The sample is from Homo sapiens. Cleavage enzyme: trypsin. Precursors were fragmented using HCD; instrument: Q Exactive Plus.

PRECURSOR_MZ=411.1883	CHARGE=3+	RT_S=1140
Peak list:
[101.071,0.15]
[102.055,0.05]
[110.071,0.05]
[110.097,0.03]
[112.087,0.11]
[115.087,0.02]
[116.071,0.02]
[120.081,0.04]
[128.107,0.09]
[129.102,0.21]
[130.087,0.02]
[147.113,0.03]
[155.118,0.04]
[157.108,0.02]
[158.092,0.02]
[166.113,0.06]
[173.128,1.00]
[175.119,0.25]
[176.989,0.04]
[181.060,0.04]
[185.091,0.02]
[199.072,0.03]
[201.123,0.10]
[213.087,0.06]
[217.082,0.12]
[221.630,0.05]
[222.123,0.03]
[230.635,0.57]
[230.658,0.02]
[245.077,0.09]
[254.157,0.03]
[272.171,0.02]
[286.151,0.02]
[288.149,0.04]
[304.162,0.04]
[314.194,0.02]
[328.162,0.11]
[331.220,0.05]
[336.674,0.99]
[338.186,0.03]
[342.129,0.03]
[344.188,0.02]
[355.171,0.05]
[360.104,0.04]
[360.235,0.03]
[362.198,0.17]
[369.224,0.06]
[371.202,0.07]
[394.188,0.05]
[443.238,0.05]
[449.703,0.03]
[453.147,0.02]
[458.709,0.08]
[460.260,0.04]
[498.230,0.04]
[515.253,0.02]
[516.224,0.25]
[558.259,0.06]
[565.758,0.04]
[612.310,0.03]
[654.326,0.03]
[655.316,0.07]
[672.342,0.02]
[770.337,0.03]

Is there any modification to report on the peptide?
No modifications to list.

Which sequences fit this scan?
TVDEDPDERR - near certain, 99%

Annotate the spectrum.
mz,ion
102.06,imm. E
112.09,imm. R-NH3
157.11,y1-H2O
158.09,y1-NH3
166.11,y2++
173.13,a2
175.12,y1
185.09,internal DP-CO
201.12,b2
213.09,internal DP
217.08,internal DE-CO
221.63,y3-H2O++
222.12,y3-NH3++
230.64,y3++
245.08,internal DE
286.15,internal ER
288.15,y4++
314.19,y2-NH3
328.16,y5-NH3++
331.22,y2
336.67,y5++
342.13,internal EDP
360.10,internal DED
394.19,y6++
443.24,y3-NH3
449.70,y7-H2O++
458.71,y7++
460.26,y3
498.23,internal PDER
516.22,y8++
558.26,y4-NH3
565.76,y9++
654.33,y5-H2O
655.32,y5-NH3
672.34,y5
770.34,y6-NH3